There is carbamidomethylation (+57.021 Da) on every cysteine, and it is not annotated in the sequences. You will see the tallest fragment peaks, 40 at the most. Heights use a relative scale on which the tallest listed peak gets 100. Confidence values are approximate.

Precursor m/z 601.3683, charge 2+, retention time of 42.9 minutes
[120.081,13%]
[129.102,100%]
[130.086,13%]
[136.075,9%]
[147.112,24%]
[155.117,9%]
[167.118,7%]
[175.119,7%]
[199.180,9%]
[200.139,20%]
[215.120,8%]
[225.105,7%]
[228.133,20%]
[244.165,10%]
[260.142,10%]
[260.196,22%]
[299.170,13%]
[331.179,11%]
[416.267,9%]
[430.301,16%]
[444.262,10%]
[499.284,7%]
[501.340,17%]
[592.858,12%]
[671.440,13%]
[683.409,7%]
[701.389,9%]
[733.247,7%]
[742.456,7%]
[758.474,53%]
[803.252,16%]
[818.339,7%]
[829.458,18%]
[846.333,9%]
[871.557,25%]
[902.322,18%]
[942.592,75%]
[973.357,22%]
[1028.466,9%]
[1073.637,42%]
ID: KMAISAVAGILK (confidence 99%)
PTMs: none
Precursor error: -3.6 ppm
Explained intensity: 70%
Cleavages seen: 10 of 11
Source protein: Proteasome activator complex subunit 4 (PSME4, Q14997)
Position in protein: 1202-1213
Precursor neutral mass: 1200.722 Da
Order not fixed by the main ion series: A6-V7
Explained peaks:
[120.081,13%] none
[129.102,100%] y1-H2O+
[130.086,13%] y1-NH3+
[136.075,9%] none
[147.112,24%] y1+
[155.117,9%] none
[167.118,7%] none
[175.119,7%] none
[199.180,9%] none
[200.139,20%] none
[215.120,8%] none
[225.105,7%] none
[228.133,20%] int(VAG)
[244.165,10%] none
[260.142,10%] b2+
[260.196,22%] y2+
[299.170,13%] int(AVAG)
[331.179,11%] b3+
[416.267,9%] a4+
[430.301,16%] y4+
[444.262,10%] b4+
[499.284,7%] none
[501.340,17%] y5+
[592.858,12%] prec-NH3++
[671.440,13%] y7+
[683.409,7%] none
[701.389,9%] none
[733.247,7%] none
[742.456,7%] none
[758.474,53%] y8+
[803.252,16%] none
[818.339,7%] none
[829.458,18%] b9+
[846.333,9%] none
[871.557,25%] y9+
[902.322,18%] none
[942.592,75%] y10+
[973.357,22%] none
[1028.466,9%] none
[1073.637,42%] y11+

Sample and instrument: Sample organism: Homo sapiens. Protease for the digest: trypsin. Acquired with HCD fragmentation.